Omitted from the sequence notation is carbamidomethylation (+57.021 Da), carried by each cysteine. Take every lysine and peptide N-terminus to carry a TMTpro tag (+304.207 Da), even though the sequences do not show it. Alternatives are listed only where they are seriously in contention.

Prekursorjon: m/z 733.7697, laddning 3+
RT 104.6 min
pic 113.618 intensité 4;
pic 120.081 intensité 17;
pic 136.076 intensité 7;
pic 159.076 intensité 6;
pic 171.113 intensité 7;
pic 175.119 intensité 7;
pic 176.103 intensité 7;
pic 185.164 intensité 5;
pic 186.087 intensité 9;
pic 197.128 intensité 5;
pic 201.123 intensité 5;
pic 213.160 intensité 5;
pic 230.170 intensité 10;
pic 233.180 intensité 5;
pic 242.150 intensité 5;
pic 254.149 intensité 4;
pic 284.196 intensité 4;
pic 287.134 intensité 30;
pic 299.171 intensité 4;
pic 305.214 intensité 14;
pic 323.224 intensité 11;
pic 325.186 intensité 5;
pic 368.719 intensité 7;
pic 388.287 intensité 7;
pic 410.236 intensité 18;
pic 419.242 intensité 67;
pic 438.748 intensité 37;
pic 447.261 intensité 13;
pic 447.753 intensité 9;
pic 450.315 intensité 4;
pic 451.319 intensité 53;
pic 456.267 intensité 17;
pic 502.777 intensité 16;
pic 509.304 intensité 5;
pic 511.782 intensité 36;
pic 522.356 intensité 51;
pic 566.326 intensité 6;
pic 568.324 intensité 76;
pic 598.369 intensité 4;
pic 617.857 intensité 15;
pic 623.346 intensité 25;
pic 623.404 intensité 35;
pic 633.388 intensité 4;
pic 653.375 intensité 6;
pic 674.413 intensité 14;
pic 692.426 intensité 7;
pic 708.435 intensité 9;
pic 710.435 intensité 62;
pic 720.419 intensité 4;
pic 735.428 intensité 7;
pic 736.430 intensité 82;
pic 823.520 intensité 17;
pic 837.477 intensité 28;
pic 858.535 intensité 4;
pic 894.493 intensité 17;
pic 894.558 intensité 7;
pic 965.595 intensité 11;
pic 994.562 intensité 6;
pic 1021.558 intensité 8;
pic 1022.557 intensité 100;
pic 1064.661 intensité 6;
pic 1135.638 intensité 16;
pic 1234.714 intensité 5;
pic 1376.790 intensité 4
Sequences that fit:
  GFGGLTGQIVAALSTAK | 99%
Elemental formula: C87[13C]14H169N21[15N]4O28
Calculated mass: 2198.2920 Da
From protein: Proteoglycan 4 (PRG4, Q92954)
Protein positions: 1235-1251
Protein's organism: Homo sapiens
Precursor neutral mass: 2198.287 Da
Interpreted peaks: 120.08 = Imm-F, 159.08 = TG internal, 171.11 = GL internal, 185.16 = IV-CO internal, 186.09 = GQ internal, 201.12 = LS internal, 213.16 = IV internal, 242.15 = QI internal, 284.20 = IVA internal, 287.13 = TGQ internal, 299.17 = GQI internal, 305.21 = cleaved tag, 451.32 = y1, 509.30 = b2, 522.36 = y2, 566.33 = b3, 623.35 = b4, 623.40 = y3, 692.43 = y4-H2O, 708.44 = a5, 710.44 = y4, 736.43 = b5, 823.52 = y5, 837.48 = b6, 894.49 = b7, 894.56 = y6, 965.60 = y7, 994.56 = a8, 1022.56 = b8, 1064.66 = y8, 1135.64 = b9, 1234.71 = b10, 1376.79 = b12

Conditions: The specimen is from Homo sapiens. Proteolysis was carried out with trypsin. Setup: Orbitrap Exploris 480, HCD.